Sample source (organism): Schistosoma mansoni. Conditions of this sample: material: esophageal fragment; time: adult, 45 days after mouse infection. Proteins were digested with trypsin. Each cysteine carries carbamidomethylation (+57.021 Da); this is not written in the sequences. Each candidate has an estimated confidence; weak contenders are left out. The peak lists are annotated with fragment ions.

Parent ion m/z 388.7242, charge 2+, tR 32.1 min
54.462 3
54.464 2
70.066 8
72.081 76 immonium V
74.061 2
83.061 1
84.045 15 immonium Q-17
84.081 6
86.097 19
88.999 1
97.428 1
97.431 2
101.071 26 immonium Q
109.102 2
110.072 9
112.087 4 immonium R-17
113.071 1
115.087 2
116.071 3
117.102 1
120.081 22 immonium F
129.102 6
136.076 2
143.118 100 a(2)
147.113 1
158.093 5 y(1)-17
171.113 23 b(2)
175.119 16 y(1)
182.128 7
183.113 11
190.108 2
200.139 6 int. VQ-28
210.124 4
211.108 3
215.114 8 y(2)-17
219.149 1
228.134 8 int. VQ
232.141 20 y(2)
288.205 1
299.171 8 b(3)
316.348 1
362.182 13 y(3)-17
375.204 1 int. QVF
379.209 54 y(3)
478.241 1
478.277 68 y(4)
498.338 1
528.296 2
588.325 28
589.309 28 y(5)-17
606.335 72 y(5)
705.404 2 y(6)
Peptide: AVQVFGR
Chance of being right: 0.99
Mods: none; Bonds covered: 6 of 6; From protein: Small ribosomal subunit protein uS9 (C4QU02); Protein's organism: Schistosoma mansoni; Neutral mass: 775.434 Da